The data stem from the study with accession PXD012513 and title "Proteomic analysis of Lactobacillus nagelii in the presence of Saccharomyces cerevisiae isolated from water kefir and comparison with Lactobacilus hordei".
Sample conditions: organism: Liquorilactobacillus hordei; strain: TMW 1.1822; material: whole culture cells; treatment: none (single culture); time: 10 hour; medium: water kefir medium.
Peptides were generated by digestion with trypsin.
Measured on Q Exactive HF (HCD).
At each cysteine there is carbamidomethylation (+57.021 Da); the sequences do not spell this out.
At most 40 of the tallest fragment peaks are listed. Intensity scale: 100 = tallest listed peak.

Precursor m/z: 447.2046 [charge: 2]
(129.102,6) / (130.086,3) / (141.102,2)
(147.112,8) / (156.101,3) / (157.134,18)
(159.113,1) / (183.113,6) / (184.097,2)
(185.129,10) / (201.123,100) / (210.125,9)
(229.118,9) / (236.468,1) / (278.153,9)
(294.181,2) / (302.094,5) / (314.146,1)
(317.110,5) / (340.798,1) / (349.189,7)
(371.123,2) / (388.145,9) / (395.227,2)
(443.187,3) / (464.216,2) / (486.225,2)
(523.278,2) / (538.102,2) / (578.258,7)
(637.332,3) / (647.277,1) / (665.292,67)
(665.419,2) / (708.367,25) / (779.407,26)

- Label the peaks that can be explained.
  m/z 129.102: y1-H2O
m/z 130.086: y1-NH3
m/z 147.112: y1
m/z 201.123: a2
m/z 229.118: b2
m/z 278.153: y2
m/z 317.110: int SND
m/z 349.189: y3
m/z 388.145: int SNDA
m/z 464.216: y4
m/z 578.258: y5
m/z 647.277: y6-H2O
m/z 665.292: y6

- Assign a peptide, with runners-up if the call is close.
  DLSNDAMK (0.99)
Likely co-fragmented peptide: IAANQTFK (2+, m/z 446.75): b2 185.129, y2 294.181, y3 395.227, y5 637.332, y6 708.367, y7 779.407